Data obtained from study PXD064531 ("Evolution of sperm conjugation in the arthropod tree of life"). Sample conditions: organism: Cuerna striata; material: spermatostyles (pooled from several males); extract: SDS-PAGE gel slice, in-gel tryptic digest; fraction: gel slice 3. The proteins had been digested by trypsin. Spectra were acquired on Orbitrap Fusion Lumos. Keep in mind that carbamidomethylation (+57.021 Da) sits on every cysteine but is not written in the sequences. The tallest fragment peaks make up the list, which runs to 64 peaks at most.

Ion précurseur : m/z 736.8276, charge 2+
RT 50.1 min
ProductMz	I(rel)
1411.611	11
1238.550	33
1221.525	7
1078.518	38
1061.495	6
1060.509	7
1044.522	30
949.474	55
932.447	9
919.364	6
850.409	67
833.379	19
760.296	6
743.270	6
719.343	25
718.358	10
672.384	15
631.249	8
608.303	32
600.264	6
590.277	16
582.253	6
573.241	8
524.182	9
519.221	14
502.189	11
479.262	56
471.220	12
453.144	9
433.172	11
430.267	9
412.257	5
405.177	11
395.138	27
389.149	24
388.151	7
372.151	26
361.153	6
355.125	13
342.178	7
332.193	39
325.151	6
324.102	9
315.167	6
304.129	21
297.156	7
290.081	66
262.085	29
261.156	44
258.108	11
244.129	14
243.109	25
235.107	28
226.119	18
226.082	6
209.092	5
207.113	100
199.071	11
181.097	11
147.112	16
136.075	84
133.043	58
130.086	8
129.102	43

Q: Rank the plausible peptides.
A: AYCEVNQEFANK
Confidence: very high, 99%
Alternative assignments: none

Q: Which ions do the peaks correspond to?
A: 147.112: y1 +K, 261.156: y2 +N, 332.193: y3 +A, 479.262: y4 +F, 608.303: y5 +E, 850.409: y7 +NQ, 949.474: y8 +V, 1078.518: y9 +E, 1238.550: y10 +C, 235.107: b2 +AY, 395.138: b3 +C, 524.182: b4 +E, 129.102: y1-18, 130.086: y1-17, 244.129: y2-17, 315.167: y3-17, 718.358: y6-18, 719.343: y6-17, 833.379: y7-17, 932.447: y8-17, 1060.509: y9-18, 1061.495: y9-17, 1221.525: y10-17, 207.113: a2, 243.109: NQ internal, 258.108: QE internal, 262.085: CE-28 internal, 290.081: CE internal, 324.102: YC internal, 342.178: VNQ internal, 372.151: NQE internal, 389.149: CEV internal, 405.177: QEF internal, 453.144: YCE internal, 471.220: EVNQ internal, 519.221: NQEF internal, 133.043: Imm-C(cam), 136.075: Imm-Y

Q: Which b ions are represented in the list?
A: b2, b3 and b4.

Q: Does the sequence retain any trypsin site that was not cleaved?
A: Count: 0.